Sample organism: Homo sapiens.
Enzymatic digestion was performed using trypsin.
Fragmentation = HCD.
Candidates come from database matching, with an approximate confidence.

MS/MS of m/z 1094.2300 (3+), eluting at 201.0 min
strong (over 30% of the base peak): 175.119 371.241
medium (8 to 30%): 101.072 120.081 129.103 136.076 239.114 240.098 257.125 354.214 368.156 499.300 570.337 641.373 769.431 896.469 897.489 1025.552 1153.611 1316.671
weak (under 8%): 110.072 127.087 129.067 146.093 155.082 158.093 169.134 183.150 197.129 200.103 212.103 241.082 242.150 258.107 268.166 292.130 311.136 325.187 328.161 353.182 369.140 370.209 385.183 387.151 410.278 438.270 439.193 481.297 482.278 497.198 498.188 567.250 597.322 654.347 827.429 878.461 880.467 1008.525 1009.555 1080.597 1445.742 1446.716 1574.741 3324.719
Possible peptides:
#1 GPLGLTDLELAQQLQQEEYQQQQAAQPVR picked at isotope +1, 90%
PTMs: none | Explained intensity: 83% | Source protein: Ubiquitin carboxyl-terminal hydrolase MINDY-1 (MINDY1, Q8N5J2) | Residues: 406-434 | Taxon: Homo sapiens | Residues whose order the peaks leave open: G1-P2, T6-D7, L8-E9, Q12-Q16, P27-V28
Matched peaks:
175.119: y1+
371.241: y3+
499.300: y4+
570.337: y5+
641.373: y6+
769.431: y7+
897.489: y8+
1025.552: y9+
1153.611: y10+
1316.671: y11+
1574.741: y13+
155.082: b2+
268.166: b3+
325.187: b4+
438.270: b5+
654.347: b7+
896.469: b9+
1009.555: b10+
1080.597: b11+
158.093: y1-NH3+
354.214: y3-NH3+
482.278: y4-NH3+
880.467: y8-NH3+
1008.525: y9-NH3+
878.461: b9-H2O+
127.087: a2+
410.278: a5+
169.134: int. PV-CO
197.129: int. PV
200.103: int. AQ
240.098: int. QE-H2O
242.150: int. QL
257.125: int. QQ
258.107: int. QE
292.130: int. YQ
328.161: int. AQQ
369.140: int. QEE-H2O
370.209: int. QQL
385.183: int. QQQ
387.151: int. QEE
597.322: int. PLGLTD
101.072: imm. Q
136.076: imm. Y